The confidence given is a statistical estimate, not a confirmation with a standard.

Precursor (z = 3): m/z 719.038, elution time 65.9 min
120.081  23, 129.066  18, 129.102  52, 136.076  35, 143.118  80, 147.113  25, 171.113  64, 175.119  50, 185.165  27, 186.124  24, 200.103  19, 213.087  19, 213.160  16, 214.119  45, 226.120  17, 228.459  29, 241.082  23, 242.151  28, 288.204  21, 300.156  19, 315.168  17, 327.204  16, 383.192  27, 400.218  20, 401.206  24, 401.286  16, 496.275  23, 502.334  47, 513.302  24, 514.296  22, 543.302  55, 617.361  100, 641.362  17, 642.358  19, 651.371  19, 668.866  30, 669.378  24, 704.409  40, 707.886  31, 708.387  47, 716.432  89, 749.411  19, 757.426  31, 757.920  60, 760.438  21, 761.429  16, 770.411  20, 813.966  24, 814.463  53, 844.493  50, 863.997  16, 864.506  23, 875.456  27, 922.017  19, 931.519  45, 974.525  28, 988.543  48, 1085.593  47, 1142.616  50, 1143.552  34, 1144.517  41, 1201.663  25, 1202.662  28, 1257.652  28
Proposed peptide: AVETLQAGQDGPGSQVDTLLR
Confidence: 0.99
Modifications: none
Formula: C90H151N27O34
Theoretical neutral mass: 2154.0917 Da
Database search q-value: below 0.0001
Protein match: FLYWCH-type zinc finger-containing protein 1 (FLYWCH1, Q4VC44)
Position in protein: 347-367
Precursor neutral mass: 2154.092 Da
Fragment annotation: y5 at 617.361, y6 at 716.432, a2 at 143.118, b2 at 171.113, y10^2 at 543.302, y7 at 844.493, y1 at 175.119, y11 at 1142.616, y9 at 988.543, y10 at 1085.593, y4 at 502.334, y8 at 931.519, y12 at 1257.652, int. LQ at 242.151, b4-H2O at 383.192, b4 at 401.206, b5-H2O at 496.275, b5 at 514.296, y2 at 288.204, b8 at 770.411, b3 at 300.156, int. QA at 200.103, b6 at 642.358, int. AG at 129.066, int. SQV at 315.168, y3 at 401.286

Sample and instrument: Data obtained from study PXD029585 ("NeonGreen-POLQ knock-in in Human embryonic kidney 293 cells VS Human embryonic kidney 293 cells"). The sample material stems from Homo sapiens. Peptides were produced with trypsin as the protease. MS instrument: Orbitrap Exploris 480 | fragmentation: HCD.